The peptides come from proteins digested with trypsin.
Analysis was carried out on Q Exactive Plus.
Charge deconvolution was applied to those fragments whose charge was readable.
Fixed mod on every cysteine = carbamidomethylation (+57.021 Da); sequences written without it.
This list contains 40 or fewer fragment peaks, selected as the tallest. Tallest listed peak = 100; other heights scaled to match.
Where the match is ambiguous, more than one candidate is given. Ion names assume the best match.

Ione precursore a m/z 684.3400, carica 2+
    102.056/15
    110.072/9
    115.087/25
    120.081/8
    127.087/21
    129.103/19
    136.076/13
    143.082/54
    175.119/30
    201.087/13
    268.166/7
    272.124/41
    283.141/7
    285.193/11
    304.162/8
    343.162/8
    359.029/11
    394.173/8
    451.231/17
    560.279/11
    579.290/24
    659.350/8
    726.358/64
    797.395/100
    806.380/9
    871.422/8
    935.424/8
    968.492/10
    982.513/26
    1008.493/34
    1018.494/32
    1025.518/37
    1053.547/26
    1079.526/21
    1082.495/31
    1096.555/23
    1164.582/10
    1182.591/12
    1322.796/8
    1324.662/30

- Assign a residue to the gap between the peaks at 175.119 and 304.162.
  The residue matching the gap of 129.043 is glutamate (E), residue mass 129.043.

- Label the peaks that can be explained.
  175.119 y1, 304.162 y2, 451.231 y3, 579.290 y4, 726.358 y5, 797.395 y6, 968.492 y7, 1025.518 y8, 1096.555 y9, 143.082 b2, 272.124 b3, 343.162 b4, 1008.493 y8-NH3, 1079.526 y9-NH3, 115.087 a2, 201.087 internal AE, 102.056 imm(E), 120.081 imm(F)

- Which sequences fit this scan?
  AAEAGK[Carbamyl]AFQFER
ID confidence: 90%

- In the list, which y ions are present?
  y1, y2, y3, y4, y5, y6, y7, y8 and y9.